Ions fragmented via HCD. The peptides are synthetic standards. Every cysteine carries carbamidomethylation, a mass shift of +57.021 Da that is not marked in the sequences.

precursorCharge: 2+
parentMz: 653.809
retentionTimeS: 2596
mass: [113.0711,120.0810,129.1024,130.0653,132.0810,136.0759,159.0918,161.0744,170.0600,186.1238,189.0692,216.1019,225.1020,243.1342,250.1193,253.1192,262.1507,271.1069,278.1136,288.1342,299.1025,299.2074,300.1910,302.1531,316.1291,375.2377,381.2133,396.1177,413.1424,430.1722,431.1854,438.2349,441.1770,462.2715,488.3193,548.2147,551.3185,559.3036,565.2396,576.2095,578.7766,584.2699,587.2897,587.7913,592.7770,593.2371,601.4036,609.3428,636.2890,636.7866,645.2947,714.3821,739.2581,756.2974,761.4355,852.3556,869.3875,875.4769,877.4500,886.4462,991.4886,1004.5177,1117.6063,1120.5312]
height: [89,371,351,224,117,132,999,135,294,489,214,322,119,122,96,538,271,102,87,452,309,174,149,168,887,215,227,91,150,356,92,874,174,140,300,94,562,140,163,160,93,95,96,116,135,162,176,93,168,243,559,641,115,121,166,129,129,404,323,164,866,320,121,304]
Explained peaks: y(2) +FS = 253.1192, y(3) +K = 381.2133, y(4) +G = 438.2349, y(5) +L = 551.3185, y(6) +Y = 714.3821, y(7) +Y = 877.4500, y(8) +N = 991.4886, y(9) +E = 1120.5312, b(2) +WE = 316.1291, b(3) +N = 430.1722, b(4) +Y = 593.2371, b(5) +Y = 756.2974, b(6) +L = 869.3875, b(3)-NH3 = 413.1424, b(4)-NH3 = 576.2095, b(6)-NH3 = 852.3556, b(9)-NH3^2+ = 592.7770, a(2) = 288.1342, a(4) = 565.2396, precursor-NH3^2+ = 645.2947, int. GK = 186.1238, int. NY-CO = 250.1193, int. NY = 278.1136, int. LGK = 299.2074, int. NYY = 441.1770, int. YLGK = 462.2715, imm. F = 120.0810, imm. Y = 136.0759, imm. W = 159.0918
Likeliest peptide: WENYYLGKFS
Reliability: 99%
Competing matches: -
Modifications: none
Chemical formula: C64H83N13O17
Theoretical neutral mass: 1305.6030 Da
Share of listed intensity explained: 62%
Backbone bonds with an ion: 8 of 9
Neutral mass: 1305.603 Da